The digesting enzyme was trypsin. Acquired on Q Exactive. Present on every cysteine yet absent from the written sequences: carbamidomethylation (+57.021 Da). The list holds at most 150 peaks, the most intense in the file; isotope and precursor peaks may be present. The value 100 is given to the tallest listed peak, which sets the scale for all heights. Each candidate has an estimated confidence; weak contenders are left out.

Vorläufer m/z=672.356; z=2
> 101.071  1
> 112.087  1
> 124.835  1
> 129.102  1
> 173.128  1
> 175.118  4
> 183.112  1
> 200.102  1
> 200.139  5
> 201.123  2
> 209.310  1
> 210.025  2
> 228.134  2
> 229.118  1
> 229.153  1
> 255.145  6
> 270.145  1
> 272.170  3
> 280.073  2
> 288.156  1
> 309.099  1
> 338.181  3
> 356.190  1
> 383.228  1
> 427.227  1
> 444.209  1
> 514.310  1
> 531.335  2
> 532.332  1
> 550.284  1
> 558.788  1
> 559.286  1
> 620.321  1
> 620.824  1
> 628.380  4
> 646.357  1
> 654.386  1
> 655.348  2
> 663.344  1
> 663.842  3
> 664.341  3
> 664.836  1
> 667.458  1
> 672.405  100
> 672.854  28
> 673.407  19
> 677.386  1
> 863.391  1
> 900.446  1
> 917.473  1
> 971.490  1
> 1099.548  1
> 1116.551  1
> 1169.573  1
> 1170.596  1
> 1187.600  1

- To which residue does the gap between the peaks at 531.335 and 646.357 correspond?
  A residue mass of 115.027, that of aspartate (D), matches the observed gap of 115.022.

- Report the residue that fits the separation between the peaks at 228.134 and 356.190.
  Subtraction gives 128.056, which matches the residue mass of glutamine (Q) (128.059).

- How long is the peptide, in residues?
  It contains 12 residues.

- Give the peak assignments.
  175.118 -> y1, 531.335 -> y4, 646.357 -> y5, 917.473 -> y8, 1116.551 -> y10, 558.788 -> y10++, 228.134 -> b2, 356.190 -> b3, 427.227 -> b4, 1169.573 -> b11, 514.310 -> y4-NH3, 900.446 -> y8-NH3, 971.490 -> y9-NH3, 1099.548 -> y10-NH3, 550.284 -> y10-NH3++, 338.181 -> b3-H2O, 200.139 -> a2, 663.344 -> prec-H2O++, 663.842 -> prec-NH3++, 173.128 -> SL-CO internal, 183.112 -> SL-H2O internal, 200.102 -> QA internal, 201.123 -> SL internal, 101.071 -> Imm-Q, 112.087 -> Imm-R-NH3, 559.286 -> y10++ isotope, 664.341 -> prec-NH3++ isotope

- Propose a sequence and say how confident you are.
  NIQAAAEDSLRR (99%)

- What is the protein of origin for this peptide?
  Aldo/keto reductase (RAM_46730, A0A9R0P7Y6), residues 93 to 104.